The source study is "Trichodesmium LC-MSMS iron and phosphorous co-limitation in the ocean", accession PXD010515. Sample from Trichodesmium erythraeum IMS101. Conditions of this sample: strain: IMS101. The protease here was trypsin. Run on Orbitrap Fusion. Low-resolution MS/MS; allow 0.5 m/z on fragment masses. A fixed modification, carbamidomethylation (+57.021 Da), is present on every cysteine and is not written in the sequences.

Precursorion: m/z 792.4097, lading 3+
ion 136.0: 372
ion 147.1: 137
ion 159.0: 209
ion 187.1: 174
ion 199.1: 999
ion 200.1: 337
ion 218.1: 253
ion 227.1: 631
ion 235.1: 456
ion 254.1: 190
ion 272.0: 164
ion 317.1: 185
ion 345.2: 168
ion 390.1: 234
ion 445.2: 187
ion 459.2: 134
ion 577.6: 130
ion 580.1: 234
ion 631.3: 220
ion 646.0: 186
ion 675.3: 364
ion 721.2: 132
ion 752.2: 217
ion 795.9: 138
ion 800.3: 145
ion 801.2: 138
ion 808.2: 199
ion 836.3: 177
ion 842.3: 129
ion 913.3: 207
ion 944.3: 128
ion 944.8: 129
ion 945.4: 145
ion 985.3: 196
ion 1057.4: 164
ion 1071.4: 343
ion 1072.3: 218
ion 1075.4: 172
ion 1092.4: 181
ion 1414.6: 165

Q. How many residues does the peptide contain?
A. The peptide has 21 residues.

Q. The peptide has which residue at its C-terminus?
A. Lysine, K.

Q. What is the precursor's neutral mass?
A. M = (m/z − 1.00728) × 3 = 2374.207 Da.

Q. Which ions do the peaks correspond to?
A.
147.1,y_1 +K
218.1,y_2 +A
317.1,y_3 +V
445.2,y_4 +Q
631.3,y_5 +W
945.4,y_8 +SQV
1092.4,y_9 +F
1414.6,y_12 +ANH
800.3,y_14(2+) +GQ
836.3,y_15(2+) +A
227.1,b_2 +LI
390.1,b_3 +Y
199.1,a_2
944.3,b_9-NH3 or y_17(2+)
1075.4,y_19(2+) or y_9-NH3
136.0,Y immonium
159.0,W immonium

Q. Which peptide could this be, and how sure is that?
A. LIYVTDAGQANHFSQVWQVAK [firm, 99%]

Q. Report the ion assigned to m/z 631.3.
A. mz=631.3; ion=y_5; description=the last 5 residues (WQVAK), charge 1+

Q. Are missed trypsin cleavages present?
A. No site was missed.

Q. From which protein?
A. Arginine--tRNA ligase (argS, Q10XL4), residues 337 to 357.

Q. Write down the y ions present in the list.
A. y1, y2, y3, y4, y5, y8, y9, y12, y14 and y15.